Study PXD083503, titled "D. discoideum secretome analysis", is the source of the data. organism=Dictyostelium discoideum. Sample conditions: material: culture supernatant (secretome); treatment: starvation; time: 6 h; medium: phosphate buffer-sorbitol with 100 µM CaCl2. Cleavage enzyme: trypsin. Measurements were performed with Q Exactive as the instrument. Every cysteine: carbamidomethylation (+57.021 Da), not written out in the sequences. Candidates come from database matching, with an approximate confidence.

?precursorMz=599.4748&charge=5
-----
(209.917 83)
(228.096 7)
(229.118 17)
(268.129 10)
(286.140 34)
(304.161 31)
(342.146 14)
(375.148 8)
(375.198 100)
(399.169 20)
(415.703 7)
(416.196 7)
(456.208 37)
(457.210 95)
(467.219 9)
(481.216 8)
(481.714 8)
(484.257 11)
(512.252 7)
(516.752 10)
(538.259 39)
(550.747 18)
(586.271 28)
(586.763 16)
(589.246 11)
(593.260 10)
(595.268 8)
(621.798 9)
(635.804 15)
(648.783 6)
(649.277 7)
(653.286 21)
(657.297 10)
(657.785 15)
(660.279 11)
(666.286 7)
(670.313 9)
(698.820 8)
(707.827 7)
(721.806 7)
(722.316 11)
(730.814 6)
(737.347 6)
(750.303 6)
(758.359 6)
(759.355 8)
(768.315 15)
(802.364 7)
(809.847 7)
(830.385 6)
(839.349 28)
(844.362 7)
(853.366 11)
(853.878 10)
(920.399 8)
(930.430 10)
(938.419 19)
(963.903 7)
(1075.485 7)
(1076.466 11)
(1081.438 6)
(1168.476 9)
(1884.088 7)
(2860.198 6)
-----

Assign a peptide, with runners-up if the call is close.
1. EVMGIAQHHDAVSGTEQQHVADDYAER	99%

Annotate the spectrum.
375.198 -> y3 | 538.259 -> y4 | 286.140 -> int DAV | 304.161 -> y2 | 586.271 -> b11-H2O++ | 839.349 -> y7 | 653.286 -> y5 | 399.169 -> b4-H2O | 938.419 -> y8 | 550.747 -> b10-H2O++ | 229.118 -> b2 | 586.763 -> b11-NH3++ | 768.315 -> y6 | 635.804 -> b12-H2O++ | 657.785 -> y11-NH3++ | 342.146 -> b3-H2O | 853.366 -> y15++ | 722.316 -> y12-NH3++ | 657.297 -> y11-H2O++ | 593.260 -> y10-H2O++ | 595.268 -> b11++ | 375.148 -> int SGTE | 920.399 -> y8-H2O | 1075.485 -> y9 | 512.252 -> b5-H2O | 809.847 -> y14++ | 844.362 -> y15-H2O++ | 721.806 -> y12-H2O++ | 707.827 -> b14-H2O++ | 750.303 -> y6-H2O | 730.814 -> y12++ | 758.359 -> b15-H2O++

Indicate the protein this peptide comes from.
Lysosomal alpha-mannosidase (manA, P34098), residues 412 to 438.

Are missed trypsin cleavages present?
No missed cleavages.

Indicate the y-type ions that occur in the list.
y2, y3, y4, y5, y6, y7, y8, y9, y12, y14 and y15.